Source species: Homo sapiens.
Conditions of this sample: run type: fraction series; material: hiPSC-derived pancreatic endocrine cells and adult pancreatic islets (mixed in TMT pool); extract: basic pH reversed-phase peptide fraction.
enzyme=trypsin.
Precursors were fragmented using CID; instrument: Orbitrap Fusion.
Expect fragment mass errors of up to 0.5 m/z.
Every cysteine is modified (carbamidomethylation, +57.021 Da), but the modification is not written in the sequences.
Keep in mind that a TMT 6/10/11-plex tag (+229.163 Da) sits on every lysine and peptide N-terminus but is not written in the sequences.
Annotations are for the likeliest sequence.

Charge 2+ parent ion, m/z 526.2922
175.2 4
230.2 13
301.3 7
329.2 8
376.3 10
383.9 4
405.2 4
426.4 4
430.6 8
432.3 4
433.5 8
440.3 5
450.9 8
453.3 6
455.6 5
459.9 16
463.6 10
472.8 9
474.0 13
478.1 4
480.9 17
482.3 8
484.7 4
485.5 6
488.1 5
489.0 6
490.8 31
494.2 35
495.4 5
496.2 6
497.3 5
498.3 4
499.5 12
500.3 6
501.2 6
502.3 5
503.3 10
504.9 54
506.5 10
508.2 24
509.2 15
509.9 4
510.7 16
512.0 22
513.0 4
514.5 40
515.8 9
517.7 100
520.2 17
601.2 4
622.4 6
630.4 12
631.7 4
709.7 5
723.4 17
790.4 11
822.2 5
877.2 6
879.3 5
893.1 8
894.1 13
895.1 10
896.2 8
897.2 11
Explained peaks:
  175.2 y1 +R
  622.4 y5
  723.4 y6 +T
  329.2 b1 +V
  630.4 b4 +TSL
  790.4 b5 +C
  405.2 y3-17
  301.3 a1
  517.7 precursor-18(2+)
Call: VTSLCSR
Match confidence: 95%
Cleavages seen: 5 of 6
Organism: Homo sapiens
Residues the ladder does not order: S3-L4